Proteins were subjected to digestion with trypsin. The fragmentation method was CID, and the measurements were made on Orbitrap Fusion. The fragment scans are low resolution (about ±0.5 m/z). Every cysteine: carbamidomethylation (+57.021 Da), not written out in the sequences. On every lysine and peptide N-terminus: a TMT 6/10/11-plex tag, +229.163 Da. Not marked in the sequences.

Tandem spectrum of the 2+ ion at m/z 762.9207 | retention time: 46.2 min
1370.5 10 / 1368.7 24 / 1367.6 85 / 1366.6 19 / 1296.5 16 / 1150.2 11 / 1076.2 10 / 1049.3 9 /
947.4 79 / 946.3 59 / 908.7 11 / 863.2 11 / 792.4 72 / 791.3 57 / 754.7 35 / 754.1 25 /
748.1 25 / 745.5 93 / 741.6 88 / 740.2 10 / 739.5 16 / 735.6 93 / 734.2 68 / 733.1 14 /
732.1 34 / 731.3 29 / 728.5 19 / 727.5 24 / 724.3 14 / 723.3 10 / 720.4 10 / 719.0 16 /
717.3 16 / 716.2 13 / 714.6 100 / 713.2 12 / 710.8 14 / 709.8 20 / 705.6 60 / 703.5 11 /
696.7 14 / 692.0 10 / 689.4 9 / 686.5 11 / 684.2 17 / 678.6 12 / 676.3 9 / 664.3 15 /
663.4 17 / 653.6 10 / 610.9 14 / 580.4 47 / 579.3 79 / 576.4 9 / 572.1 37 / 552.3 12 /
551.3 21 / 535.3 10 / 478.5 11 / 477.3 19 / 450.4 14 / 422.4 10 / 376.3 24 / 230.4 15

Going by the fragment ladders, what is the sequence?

Converting the precursor at m/z 762.9207 (2+) to neutral mass gives 1523.827 Da.

y-ion ladder, read starting at the C-terminus, from H2O plus a proton (19.018):
y1 376.3: +357.3 = K(+229.16)
y2 477.3: +101.0 = T
y3 576.4: +99.1 = V
y4 663.4: +87.0 = S
y5 734.2: +70.8 = A
y7 946.3: +212.1 = tentatively D + P, or L/I + V, order unknown
Taking the last y ion from MH+ leaves 578.5 = tentatively W + Y, after taking off the terminal +229.16, order unknown

From the N-terminus, the b series, with one proton (1.007) as its origin:
b2 450.4: +449.4 = tentatively G + Y, after taking off the terminal +229.16, order unknown
b3 579.3: +128.9 = E
b4 676.3: +97.0 = P
b5 791.3: +115.0 = D

Sequence with mass gaps: <449.4>EPDASVTK.

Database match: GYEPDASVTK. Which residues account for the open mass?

(tmt)-GY accounts for the 449.4 gap (calc. 449.248).
The peptide's calculated mass is 1523.824 Da.

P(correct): 99%
Peak annotations:
- y_1, 376.3
- a_2, 422.4
- b_2, 450.4
- y_2, 477.3
- a_3, 551.3
- y_3, 576.4
- b_3, 579.3
- y_4, 663.4
- b_4, 676.3
- y_5-NH3, 717.3
- y_5, 734.2
- p-H2O^2, 754.1
- p-NH3^2, 754.7
- b_5, 791.3
- y_7, 946.3